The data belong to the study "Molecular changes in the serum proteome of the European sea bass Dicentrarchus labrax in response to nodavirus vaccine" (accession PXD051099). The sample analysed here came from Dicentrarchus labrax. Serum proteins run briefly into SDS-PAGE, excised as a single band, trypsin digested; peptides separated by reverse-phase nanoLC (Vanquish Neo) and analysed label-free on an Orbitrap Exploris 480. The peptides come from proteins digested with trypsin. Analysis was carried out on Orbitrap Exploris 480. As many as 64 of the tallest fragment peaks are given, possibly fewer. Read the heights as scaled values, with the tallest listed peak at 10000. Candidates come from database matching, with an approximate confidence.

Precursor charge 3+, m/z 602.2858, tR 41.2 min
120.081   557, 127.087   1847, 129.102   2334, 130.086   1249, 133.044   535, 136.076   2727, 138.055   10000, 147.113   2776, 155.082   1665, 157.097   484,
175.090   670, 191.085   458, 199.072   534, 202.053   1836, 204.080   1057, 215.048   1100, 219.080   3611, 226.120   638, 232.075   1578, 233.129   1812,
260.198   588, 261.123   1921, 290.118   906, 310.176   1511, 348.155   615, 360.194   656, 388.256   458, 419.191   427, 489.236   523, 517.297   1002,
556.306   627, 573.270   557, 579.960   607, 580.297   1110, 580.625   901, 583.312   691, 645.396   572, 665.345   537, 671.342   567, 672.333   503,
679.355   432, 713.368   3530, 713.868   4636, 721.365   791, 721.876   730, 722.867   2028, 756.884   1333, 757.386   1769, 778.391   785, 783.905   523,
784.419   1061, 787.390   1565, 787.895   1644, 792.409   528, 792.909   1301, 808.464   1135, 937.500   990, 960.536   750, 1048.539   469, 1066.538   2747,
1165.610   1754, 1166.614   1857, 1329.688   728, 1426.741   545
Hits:
* AC[Carbamidomethyl]ESTETNKIDFVYK 99%
Modified residues: carbamidomethylation on C2; Calculated mass: 1803.8349 Da; Bonds covered: 8 of 14; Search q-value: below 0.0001; From protein: Complement C3 (LOC127354389, A0A8C4HN87); Taxon: Dicentrarchus labrax; Precursor neutral mass: 1803.836 Da; Order not fixed by the main ion series: A1-C2, T5-K9, F12-V13
Peak assignments:
ion	m/z
Imm-F	120.081
y1-H2O+	129.102
y1-NH3+	130.086
Imm-C(cam)	133.044
Imm-Y	136.076
y1+	147.113
a2+	204.080
b2+	232.075
y2+	310.176
y4+	556.306
y5+	671.342
y11++	679.355
y12-H2O++	713.868
y12++	722.867
y13-H2O++	778.391
y6+	784.419
y13++	787.390
y13++ 13C	787.895
y12-H2O+	1426.741
Looks chimeric with: AM[Oxidation]ASPYVEEYKEQLK/3 at m/z 601.29, with b2+ 219.080, y2+ 260.198, b3+ 290.118, y3+ 388.256, y4+ 517.297, y5+ 645.396, y7+ 937.500, y8+ 1066.538, y9+ 1165.610